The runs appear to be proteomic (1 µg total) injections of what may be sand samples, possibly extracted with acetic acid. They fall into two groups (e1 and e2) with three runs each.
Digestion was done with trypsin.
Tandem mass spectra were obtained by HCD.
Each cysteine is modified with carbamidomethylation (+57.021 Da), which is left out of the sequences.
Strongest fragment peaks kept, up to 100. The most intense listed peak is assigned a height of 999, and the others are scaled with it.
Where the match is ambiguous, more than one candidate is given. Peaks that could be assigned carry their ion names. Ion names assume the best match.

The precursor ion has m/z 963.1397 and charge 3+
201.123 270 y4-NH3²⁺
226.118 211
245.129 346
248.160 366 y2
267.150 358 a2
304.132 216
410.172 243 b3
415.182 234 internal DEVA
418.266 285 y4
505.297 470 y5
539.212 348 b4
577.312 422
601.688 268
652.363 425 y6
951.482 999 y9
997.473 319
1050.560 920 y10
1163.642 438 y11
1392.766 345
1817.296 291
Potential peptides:
#1 FFDEVASETDNQLDILVNNAFSAVTK (good)
Modifications: none; Molecular formula: C128H195N31O45; Theoretical neutral mass: 2886.3923 Da; Precursor error: +1.7 ppm; Bond coverage: 9 of 25; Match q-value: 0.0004; Order taken from the database: F1-D3, V5-I15, N18-A20, A23-V24, T25-K26